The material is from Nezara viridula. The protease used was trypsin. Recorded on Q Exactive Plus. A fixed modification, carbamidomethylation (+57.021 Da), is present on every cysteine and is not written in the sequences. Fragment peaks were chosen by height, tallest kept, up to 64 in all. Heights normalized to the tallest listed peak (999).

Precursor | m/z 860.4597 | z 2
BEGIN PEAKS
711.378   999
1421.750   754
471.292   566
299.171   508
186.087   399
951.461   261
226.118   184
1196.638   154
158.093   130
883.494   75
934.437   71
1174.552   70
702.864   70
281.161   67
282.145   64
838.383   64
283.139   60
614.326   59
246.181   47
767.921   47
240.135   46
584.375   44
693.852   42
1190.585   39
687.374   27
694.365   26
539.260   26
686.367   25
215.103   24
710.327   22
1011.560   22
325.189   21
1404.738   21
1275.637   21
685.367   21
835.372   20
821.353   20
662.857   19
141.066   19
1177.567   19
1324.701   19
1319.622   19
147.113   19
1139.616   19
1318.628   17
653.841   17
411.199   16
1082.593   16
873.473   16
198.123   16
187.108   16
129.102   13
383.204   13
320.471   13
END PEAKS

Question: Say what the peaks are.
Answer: {"y(1) +K": 147.113, "y(2) +V": 246.181, "y(4) +PQ": 471.292, "y(5) +I": 584.375, "y(8) +GNQ": 883.494, "y(9) +Q": 1011.560, "y(10) +A": 1082.593, "y(11) +G": 1139.616, "y(12) +G": 1196.638, "y(13) +Q": 1324.701, "y(13)++": 662.857, "y(14) +P": 1421.750, "y(14)++": 711.378, "y(15)++ +I": 767.921, "b(2) +NA": 186.087, "b(3) +I": 299.171, "y(1)-H2O": 129.102, "y(14)-NH3++": 702.864, "b(3)-H2O": 281.161, "b(3)-NH3": 282.145, "a(2)": 158.093, "internal PQ-CO": 198.123, "internal PQ": 226.118, "internal PQG": 283.139, "internal PQV": 325.189, "internal PQGGA": 411.199, "internal PQGGAQ": 539.260}

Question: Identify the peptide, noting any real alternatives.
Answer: NAIPQGGAQGNQIPQVK
Probability correct: 0.99

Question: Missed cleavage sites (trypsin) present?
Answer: Missed cleavages: none.

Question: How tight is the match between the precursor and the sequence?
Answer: The calculated value is m/z 860.4605, and the resulting error is -0.9 ppm.

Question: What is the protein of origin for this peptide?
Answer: EF-hand domain-containing protein (NEZAVI_LOCUS2724, A0A9P0EBB8), residues 579 to 595.